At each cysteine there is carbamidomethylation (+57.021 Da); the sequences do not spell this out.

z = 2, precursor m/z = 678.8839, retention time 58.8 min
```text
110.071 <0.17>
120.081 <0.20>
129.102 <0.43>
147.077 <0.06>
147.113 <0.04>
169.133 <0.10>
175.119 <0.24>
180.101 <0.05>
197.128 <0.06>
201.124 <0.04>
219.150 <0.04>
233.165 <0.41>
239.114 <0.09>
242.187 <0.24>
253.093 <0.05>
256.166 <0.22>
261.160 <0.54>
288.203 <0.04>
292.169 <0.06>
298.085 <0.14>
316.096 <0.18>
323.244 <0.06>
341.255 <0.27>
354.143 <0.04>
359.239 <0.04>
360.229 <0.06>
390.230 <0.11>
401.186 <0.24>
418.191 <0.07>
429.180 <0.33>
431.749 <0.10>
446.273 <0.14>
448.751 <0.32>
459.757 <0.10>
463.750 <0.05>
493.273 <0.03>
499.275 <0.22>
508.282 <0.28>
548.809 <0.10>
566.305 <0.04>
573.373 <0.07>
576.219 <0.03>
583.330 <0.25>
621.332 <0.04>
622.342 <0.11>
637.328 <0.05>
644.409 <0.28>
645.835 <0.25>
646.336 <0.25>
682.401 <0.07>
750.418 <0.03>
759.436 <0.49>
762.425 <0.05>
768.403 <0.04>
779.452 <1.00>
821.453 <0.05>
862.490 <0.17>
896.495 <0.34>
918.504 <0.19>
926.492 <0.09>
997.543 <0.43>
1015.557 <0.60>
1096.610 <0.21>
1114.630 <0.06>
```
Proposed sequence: LFVTHDAATILR (99%)
Modified residues: none; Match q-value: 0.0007; Observed mass: 1355.753 Da
Interpreted peaks: 110.071 imm. H; 120.081 imm. F; 175.119 y1; 233.165 a2; 261.160 b2; 288.203 y2; 354.143 internal THD; 360.229 b3; 448.751 y8(2+); 499.275 y9(2+); 548.809 y10(2+); 573.373 y5; 622.342 y11(2+); 644.409 y6; 759.436 y7; 896.495 y8; 997.543 y9; 1096.610 y10

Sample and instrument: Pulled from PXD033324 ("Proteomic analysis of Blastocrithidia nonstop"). Sample conditions: organism: Blastocrithidia nonstop; strain: p57; material: cells; extract: tryptic peptides (FASP). The proteins had been digested by trypsin. Spectra were recorded on LTQ Orbitrap Elite using HCD fragmentation.